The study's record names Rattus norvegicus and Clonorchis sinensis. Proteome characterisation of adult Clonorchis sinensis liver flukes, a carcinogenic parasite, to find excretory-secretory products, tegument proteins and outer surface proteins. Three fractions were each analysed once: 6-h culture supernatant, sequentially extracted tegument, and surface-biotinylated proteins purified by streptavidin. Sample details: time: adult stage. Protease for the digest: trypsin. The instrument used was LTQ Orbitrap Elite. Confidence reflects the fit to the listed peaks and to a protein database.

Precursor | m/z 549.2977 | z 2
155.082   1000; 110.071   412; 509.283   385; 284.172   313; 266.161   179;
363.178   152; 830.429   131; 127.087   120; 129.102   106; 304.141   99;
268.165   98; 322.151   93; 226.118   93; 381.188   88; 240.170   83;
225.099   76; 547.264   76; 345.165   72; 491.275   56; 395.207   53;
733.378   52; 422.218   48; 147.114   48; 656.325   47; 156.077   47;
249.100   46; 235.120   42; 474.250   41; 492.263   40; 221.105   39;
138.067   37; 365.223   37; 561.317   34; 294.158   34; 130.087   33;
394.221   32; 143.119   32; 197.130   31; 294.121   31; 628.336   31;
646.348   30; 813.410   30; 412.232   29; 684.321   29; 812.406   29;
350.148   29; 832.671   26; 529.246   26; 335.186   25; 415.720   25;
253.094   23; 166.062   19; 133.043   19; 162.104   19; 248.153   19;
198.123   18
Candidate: PGLPSHPQHK (0.99)
Modifications: none
Calculated mass: 1096.5778 Da
Error: +2.8 ppm
Bonds covered: 8 of 9
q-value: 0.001
Protein: Cystathionine gamma-lyase (CSKR_101598, A0A8T1M4K3)
Protein positions: 306-315
Measured neutral mass: 1096.581 Da
Stretches of unproven order: P1-G2
Fragment ions:
110.071: imm(H)
127.087: a2
129.102: y1-H2O
130.087: y1-NH3
147.114: y1
155.082: b2
198.123: internal PQ-CO
225.099: internal SH
226.118: internal PQ
235.120: internal HP
240.170: a3
266.161: y2-H2O
268.165: b3
284.172: y2
304.141: internal PSH-H2O
322.151: internal PSH
363.178: internal HPQ
365.223: b4
394.221: y3-H2O
395.207: y3-NH3
412.232: y3
415.720: y7 2+
491.275: y4-H2O
492.263: y4-NH3
509.283: y4
547.264: internal PSHPQ
646.348: y5
684.321: internal PSHPQH
733.378: y6
812.406: y7-H2O
813.410: y7-NH3
830.429: y7